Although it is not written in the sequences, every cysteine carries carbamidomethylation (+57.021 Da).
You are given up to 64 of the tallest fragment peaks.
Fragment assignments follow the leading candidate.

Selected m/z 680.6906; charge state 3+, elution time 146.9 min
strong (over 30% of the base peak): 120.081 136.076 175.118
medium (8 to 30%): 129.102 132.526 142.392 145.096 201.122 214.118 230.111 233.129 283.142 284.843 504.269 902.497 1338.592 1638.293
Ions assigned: y1+ 175.118; y4+ 504.269; y8+ 902.497; b2+ 214.118
Best hit: VNIELDPQTQAIVDTVER (60%) / something else (40%)
Measured neutral mass: 2039.050 Da

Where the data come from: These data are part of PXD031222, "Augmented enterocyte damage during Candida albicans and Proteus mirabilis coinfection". Species in the dataset: Candida albicans and Proteus mirabilis HI4320. The sample: strain: HI4320; medium: KBM cell culture medium; treatment: none (unconditioned medium); time: 5 h. The protease here was trypsin. Instrument of acquisition: Q Exactive HF.